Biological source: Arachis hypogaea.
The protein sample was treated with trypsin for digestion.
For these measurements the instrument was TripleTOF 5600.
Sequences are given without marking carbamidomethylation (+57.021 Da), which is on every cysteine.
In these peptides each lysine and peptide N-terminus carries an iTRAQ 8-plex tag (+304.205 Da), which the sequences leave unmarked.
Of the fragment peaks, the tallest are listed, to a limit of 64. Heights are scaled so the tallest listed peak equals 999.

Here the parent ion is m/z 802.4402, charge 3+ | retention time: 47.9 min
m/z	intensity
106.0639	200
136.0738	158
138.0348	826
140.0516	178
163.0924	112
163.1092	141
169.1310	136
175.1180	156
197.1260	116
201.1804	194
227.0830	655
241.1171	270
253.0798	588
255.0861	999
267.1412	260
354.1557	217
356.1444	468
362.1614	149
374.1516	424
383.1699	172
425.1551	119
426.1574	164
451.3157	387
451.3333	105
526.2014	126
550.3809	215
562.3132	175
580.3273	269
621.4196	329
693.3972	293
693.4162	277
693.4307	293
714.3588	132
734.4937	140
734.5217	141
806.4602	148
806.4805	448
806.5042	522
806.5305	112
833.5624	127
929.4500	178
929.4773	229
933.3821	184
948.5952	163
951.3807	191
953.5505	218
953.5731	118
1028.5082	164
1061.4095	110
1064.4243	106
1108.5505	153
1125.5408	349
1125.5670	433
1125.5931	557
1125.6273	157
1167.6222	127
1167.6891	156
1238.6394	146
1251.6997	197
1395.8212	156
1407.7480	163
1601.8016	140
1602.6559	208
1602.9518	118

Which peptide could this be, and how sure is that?
TSSIIFVDLPVNTGFTYAR, confident, 99%

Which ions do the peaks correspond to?
b_5 (806.5042); y_10 (1125.5670); b_4 (693.4162); b_3 (580.3273); b_6 (953.5505); y_8 (929.4500); b_3-H2O (562.3132); y_9 (1028.5082); immonium Y (136.0738); y_1 (175.1180); y_10-NH3 (1108.5505); y_11 (1238.6394); y_6 (714.3588)

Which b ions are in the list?
b3, b4, b5 and b6.

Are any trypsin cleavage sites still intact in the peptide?
The peptide contains none.

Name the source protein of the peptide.
Serine carboxypeptidase-like (Ahy_A01g000368, A0A445EK26), residues 143 to 161; the same sequence is also encoded elsewhere (other genes: 2).

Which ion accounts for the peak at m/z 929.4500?
Ion: y_8. m/z: 929.4500. Corresponds to the last 8 residues (NTGFTYAR), charge 1+.